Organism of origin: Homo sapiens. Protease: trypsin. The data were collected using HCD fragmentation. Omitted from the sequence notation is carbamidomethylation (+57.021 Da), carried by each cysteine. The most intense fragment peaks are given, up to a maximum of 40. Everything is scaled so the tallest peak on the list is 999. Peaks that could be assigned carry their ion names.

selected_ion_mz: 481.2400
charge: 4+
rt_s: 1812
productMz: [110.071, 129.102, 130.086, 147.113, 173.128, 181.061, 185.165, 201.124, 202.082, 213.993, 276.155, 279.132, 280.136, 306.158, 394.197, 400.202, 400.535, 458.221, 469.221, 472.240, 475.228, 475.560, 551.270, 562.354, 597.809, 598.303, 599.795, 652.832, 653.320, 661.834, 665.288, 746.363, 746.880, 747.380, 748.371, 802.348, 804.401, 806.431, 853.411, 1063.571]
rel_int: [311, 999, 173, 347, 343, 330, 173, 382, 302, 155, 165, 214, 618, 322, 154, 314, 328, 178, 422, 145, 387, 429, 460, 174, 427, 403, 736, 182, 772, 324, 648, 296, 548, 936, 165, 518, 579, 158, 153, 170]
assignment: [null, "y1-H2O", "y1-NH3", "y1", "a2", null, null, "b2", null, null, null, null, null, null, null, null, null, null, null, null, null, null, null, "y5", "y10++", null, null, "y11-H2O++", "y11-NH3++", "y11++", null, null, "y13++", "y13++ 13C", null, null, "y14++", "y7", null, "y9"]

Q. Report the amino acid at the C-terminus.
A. Lysine, written K.

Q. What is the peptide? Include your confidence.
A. ISNDGLQMEKDESSLKK (very likely, 90%)

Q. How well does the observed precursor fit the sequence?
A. With a calculated m/z of 481.2438, the error comes to -8.0 ppm.

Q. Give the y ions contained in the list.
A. y1, y5, y7, y9, y10, y11, y13 and y14.

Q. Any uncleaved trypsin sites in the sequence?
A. The number of missed sites is 2: after K10 and K16.

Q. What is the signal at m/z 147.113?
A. That's y1 at m/z 147.113, in other words the last residue (K), charge 1+.